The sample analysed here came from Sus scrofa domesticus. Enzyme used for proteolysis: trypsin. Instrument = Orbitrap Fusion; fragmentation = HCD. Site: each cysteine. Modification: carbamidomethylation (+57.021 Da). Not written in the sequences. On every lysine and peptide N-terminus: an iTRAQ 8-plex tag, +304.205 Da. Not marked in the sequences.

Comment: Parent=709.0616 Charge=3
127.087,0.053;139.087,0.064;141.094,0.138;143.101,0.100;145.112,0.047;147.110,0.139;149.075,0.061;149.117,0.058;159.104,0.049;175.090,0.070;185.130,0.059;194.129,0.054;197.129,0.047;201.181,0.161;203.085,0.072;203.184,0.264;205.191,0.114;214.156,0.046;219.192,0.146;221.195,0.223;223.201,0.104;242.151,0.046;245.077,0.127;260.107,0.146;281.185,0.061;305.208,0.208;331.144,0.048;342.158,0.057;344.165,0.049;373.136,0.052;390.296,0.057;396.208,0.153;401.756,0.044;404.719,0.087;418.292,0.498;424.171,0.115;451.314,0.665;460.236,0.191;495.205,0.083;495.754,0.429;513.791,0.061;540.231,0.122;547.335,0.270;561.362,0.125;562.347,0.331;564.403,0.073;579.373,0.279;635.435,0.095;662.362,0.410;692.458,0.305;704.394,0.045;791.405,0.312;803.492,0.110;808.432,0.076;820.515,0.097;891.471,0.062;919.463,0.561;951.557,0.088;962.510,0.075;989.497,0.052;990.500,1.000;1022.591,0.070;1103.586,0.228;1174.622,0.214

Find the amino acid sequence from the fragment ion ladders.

The precursor ion (m/z 709.0616, charge 3+) has a neutral mass of 2124.163 Da.

y ions: C-terminus first, starting mass water plus a proton (19.018):
y1 451.314: +432.296 = K(+304.21)
y2 579.373: +128.059 = Q
y3 692.458: +113.085 = L/I
y4 820.515: +128.057 = Q
y5 951.557: +131.042 = M
y6 1022.591: +71.034 = A
Remaining mass between the last y ion and MH+: 1102.58 = residues not identified by this step

Starting from a proton (1.007), the b series reads from the N-terminus:
b1 418.292: +417.285 = L/I with the terminal +304.21
b2 547.335: +129.043 = E
b3 662.362: +115.027 = D
b4 791.405: +129.043 = E
b5 919.463: +128.058 = Q
b6 990.500: +71.037 = A
b7 1103.586: +113.086 = L/I
b8 1174.622: +71.036 = A

The sequence assigned to this spectrum is IEDEQALAMQLQK, and its computed mass is 2124.171 Da. The masses do not tell L from I, so that choice is not read from the ladders.

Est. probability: 99%
Explained peaks: int AM-CO = 175.090; int AM = 203.085; int QL-CO = 214.156; int QL = 242.151; int ED = 245.077; int MQ = 260.107; int AMQ = 331.144; int DEQ = 373.136; a1 = 390.296; b1 = 418.292; y1 = 451.314; b2 = 547.335; y2-H2O = 561.362; y2-NH3 = 562.347; y2 = 579.373; b3 = 662.362; y3 = 692.458; b4 = 791.405; y4-NH3 = 803.492; y4 = 820.515; a5 = 891.471; b5 = 919.463; y5 = 951.557; a6 = 962.510; b6 = 990.500; y6 = 1022.591; b7 = 1103.586; b8 = 1174.622